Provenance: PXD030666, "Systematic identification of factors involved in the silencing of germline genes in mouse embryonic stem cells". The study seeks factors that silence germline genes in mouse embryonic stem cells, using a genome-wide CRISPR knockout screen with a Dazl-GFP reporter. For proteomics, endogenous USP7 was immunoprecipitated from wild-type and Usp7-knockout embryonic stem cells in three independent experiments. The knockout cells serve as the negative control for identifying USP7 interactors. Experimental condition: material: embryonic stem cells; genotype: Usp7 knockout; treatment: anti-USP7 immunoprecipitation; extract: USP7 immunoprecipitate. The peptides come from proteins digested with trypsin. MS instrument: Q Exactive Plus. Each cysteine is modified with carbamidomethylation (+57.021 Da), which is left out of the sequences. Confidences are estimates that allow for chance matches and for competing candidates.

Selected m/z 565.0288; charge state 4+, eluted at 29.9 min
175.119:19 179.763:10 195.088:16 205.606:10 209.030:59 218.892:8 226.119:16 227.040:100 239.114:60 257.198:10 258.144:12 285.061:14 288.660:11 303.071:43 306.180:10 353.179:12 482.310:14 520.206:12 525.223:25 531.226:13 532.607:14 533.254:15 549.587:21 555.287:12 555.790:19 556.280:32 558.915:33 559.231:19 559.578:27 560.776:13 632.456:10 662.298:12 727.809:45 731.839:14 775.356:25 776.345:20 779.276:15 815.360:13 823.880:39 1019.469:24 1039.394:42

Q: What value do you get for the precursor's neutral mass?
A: Taking the proton mass 1.00728 off the m/z and then multiplying by 4 gives 2256.086 Da.

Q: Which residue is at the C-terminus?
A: Lysine, K.

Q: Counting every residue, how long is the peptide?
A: 19 residues in total.

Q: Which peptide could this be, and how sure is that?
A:
* KKPQEPSSDLQDKNEEQEK: 0.99

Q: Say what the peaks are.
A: 257.198 is b2, 258.144 is y2-H2O, 306.180 is b5++, 482.310 is b4, 532.607 is b14+++, 533.254 is y4, 549.587 is y14+++, 555.790 is b10++, 560.776 is prec-NH3++++, 662.298 is y5, 731.839 is y12++, 775.356 is y13++, 776.345 is y6, 815.360 is y14-NH3++, 823.880 is y14++, 1019.469 is y8

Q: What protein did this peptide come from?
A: Zinc finger protein 57 (Zfp57, Q8C6P8), residues 58 to 76.

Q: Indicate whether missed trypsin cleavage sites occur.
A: missed=2; after K1 and K13.

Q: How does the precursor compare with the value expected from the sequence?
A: Error -0.4 ppm vs. calculated m/z 565.0290.